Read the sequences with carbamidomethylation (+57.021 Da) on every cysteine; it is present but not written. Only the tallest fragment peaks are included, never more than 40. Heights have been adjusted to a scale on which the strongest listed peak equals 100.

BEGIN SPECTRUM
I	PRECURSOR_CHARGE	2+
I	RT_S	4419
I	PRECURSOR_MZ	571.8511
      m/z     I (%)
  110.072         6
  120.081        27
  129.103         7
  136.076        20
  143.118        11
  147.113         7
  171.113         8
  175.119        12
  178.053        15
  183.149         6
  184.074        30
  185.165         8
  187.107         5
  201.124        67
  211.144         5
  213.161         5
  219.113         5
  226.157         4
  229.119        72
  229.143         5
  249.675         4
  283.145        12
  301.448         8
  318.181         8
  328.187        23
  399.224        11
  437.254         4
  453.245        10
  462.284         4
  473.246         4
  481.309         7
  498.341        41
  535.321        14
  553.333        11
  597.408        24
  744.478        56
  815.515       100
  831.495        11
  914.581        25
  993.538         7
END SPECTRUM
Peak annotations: {"175.119": "y1", "498.341": "y4", "597.408": "y5", "744.478": "y6", "815.515": "y7", "914.581": "y8", "229.119": "b2", "328.187": "b3", "399.224": "b4", "481.309": "y4-NH3", "201.124": "a2", "143.118": "int. VA-CO", "171.113": "int. VA", "183.149": "int. PL-CO", "185.165": "int. LV-CO", "211.144": "int. PL", "213.161": "int. LV", "219.113": "int. AF", "318.181": "int. VAF", "120.081": "F immonium"}
Likeliest peptide: DLVAFVPLLR - 99%
Modifications: none; Theoretical neutral mass: 1141.6859 Da; Precursor error: +1.5 ppm; Bonds covered: 6 of 9; Peptide ends: one end was not made by the enzyme

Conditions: Organism(s): Danio rerio. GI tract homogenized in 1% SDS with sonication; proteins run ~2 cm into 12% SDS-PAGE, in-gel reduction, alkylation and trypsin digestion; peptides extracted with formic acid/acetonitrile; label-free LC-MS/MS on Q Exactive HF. Conditions of this sample: material: gastrointestinal tract. The proteins underwent trypsin digestion. Fragment spectra were generated by HCD and measured on Q Exactive HF.